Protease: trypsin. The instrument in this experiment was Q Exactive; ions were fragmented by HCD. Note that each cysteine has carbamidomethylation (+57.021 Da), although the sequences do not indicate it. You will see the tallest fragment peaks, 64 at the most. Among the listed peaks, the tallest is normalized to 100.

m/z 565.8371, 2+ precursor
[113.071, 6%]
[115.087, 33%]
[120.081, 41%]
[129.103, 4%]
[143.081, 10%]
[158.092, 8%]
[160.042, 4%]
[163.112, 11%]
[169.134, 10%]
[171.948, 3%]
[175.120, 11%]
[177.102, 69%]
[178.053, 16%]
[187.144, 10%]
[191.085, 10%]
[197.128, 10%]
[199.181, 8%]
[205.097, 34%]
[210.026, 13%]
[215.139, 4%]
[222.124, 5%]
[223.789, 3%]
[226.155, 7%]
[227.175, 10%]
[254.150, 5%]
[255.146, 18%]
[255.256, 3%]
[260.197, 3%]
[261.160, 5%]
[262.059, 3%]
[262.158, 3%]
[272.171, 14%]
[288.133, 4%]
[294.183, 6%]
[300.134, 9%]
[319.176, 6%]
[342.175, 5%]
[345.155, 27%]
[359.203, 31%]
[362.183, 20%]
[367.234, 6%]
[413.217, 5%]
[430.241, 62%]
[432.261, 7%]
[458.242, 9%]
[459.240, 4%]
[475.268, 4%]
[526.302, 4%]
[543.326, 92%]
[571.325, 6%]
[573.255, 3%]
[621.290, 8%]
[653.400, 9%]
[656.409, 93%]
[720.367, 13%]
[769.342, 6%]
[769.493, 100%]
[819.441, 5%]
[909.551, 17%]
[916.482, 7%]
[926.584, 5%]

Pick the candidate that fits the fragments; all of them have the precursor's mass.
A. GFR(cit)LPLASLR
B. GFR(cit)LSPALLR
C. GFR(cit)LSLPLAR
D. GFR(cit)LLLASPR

D = GFR(cit)LLLASPR.

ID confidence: probable
Explained peaks:
  120.081 imm. F
  158.092 y1-NH3
  175.120 y1
  177.102 a2
  199.181 int(LL-CO)
  205.097 b2
  227.175 int(LL)
  255.146 y2-NH3
  272.171 y2
  342.175 y3-NH3
  345.155 b3-NH3
  359.203 y3
  362.183 b3
  413.217 y4-NH3
  430.241 y4
  458.242 b4-NH3
  475.268 b4
  526.302 y5-NH3
  543.326 y5
  571.325 b5-NH3
  656.409 y6
  769.493 y7
  909.551 y8-NH3
  926.584 y8